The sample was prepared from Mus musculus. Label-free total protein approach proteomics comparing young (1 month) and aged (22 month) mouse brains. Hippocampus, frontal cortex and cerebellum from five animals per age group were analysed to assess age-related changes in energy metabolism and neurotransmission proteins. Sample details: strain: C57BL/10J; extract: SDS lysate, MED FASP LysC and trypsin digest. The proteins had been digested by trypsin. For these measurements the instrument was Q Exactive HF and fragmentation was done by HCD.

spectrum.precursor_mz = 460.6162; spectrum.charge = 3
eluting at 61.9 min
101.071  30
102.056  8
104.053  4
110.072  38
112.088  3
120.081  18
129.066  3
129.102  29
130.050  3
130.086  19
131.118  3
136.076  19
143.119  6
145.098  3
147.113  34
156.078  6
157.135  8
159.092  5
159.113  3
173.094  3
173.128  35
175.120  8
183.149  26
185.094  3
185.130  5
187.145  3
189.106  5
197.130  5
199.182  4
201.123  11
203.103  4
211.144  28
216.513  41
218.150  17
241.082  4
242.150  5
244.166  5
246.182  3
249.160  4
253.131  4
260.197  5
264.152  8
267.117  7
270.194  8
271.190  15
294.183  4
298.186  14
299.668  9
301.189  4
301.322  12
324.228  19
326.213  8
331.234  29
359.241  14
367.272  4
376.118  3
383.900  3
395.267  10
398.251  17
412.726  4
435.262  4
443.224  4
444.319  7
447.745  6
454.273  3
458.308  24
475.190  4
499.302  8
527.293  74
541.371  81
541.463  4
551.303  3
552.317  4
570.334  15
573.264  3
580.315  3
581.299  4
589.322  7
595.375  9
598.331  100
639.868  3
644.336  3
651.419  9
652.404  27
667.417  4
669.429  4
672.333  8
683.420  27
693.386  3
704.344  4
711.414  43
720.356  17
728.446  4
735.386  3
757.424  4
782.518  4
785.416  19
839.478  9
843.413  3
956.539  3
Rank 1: RLQEALQPILAK 99%
Mods: none; Calculated mass: 1378.8296 Da; Error: -2.1 ppm; Matched intensity: 61%; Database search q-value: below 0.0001; Protein's organism: Mus musculus; Observed mass: 1378.827 Da; Order taken from the database: R1-L2
Fragment assignments: {"147.113": "y1", "218.150": "y2", "331.234": "y3", "444.319": "y4", "541.371": "y5", "271.190": "y5^2+", "669.429": "y6", "782.518": "y7", "270.194": "b2", "398.251": "b3", "527.293": "b4", "264.152": "b4^2+", "598.331": "b5", "299.668": "b5^2+", "711.414": "b6", "839.478": "b7", "129.102": "y1-H2O", "130.086": "y1-NH3", "201.123": "y2-NH3", "652.404": "y6-NH3", "580.315": "b5-H2O", "581.299": "b5-NH3", "499.302": "a4", "570.334": "a5", "683.420": "a6", "157.135": "internal AL-CO", "183.149": "internal PI-CO", "185.130": "internal AL", "211.144": "internal PI", "242.150": "internal LQ", "324.228": "internal PIL", "395.267": "internal PILA", "101.071": "immonium Q", "102.056": "immonium E", "112.088": "immonium R-NH3"}